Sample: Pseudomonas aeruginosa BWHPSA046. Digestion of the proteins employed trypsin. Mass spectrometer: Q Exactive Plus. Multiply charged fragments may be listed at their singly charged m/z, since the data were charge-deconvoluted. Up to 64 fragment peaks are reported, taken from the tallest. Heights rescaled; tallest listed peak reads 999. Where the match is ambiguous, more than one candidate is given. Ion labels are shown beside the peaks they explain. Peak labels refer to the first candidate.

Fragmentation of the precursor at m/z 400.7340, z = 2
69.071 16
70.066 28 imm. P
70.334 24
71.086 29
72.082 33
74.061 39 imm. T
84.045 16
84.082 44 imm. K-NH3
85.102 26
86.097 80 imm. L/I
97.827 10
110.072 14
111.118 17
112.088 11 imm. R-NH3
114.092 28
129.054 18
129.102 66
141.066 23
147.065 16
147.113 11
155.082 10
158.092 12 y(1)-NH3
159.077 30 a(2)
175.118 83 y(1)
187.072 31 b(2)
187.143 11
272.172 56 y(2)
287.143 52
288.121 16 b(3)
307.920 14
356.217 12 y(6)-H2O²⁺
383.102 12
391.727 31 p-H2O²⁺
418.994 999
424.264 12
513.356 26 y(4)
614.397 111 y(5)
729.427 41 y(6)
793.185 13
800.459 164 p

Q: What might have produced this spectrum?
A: ADTLKPR
Confidence in the match: very high

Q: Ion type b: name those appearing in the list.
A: b2 and b3.

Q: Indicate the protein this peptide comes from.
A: Acyl-CoA thioester hydrolase YbgC (ybgC, A0A069Q4V4), residues 121 to 127 (not unique: other genes encoding it, 1).

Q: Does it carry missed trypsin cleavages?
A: None.

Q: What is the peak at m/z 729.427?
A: Peak at m/z 729.427, assigned y(6): the last 6 residues (DTLKPR), charge 1+.